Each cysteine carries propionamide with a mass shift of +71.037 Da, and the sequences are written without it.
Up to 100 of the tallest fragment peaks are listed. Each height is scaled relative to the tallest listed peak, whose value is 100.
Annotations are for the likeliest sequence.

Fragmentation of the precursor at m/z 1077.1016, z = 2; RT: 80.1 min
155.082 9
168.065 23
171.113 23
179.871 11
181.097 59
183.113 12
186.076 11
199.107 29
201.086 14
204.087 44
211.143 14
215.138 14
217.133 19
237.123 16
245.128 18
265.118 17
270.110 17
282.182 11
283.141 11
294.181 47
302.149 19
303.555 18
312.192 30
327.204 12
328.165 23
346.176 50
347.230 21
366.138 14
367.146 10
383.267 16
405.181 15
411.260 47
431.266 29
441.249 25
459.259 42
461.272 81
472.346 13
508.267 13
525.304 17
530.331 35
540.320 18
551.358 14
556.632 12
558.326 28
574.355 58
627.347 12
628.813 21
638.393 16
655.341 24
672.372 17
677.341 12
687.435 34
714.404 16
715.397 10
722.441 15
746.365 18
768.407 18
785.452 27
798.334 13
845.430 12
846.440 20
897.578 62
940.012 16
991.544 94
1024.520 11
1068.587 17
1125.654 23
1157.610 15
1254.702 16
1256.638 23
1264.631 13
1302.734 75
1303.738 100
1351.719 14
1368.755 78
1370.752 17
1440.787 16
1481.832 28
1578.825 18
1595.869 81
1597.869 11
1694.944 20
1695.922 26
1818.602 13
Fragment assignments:
y3 +SIK	347.230
y4 +N	461.272
y5 +I	574.355
y6 +L	687.435
y8 +PL	897.578
y10 +NN	1125.654
y11 +E	1254.702
y12 +N	1368.755
y13 +I	1481.832
y14 +N	1595.869
y15 +V	1694.944
b2 +FP	245.128
b3 +T	346.176
b4 +L	459.259
b5 +V	558.326
b6 +N	672.372
b7 +I	785.452
b11	1256.638
y12-NH3	1351.719
b3-H2O	328.165
b4-H2O	441.249
b5-H2O	540.320
b6-NH3	655.341
a2	217.133
a4	431.266
a5	530.331
parent-NH3++	1068.587
int PT-CO	171.113
int PT-H2O	181.097
int PT	199.107
int PL	211.143
int TL	215.138
int PTL-H2O	294.181
int PTL	312.192
int LVN	327.204
int PTLV	411.260
int PTLVN	525.304
int PLLIN	551.358
What it could be:
- FPTLVNINENNPLLINSIK (0.99)
Formula: C98H161N25O29 | Calculated monoisotopic mass: 2152.1892 Da | Matched intensity: 57% | Bond coverage: 13 of 18 | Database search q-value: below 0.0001 | Stretches of unproven order: F1-P2, P12-L13, S17-K19

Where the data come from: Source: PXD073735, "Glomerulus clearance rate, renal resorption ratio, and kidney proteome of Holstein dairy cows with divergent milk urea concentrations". Source species: Bos taurus. The sample: strain: German Holstein; material: kidney cortex and medulla; medium: total mixed ration, 15% crude protein. The proteins underwent trypsin digestion. Mass spectrometer used: Q Exactive HF.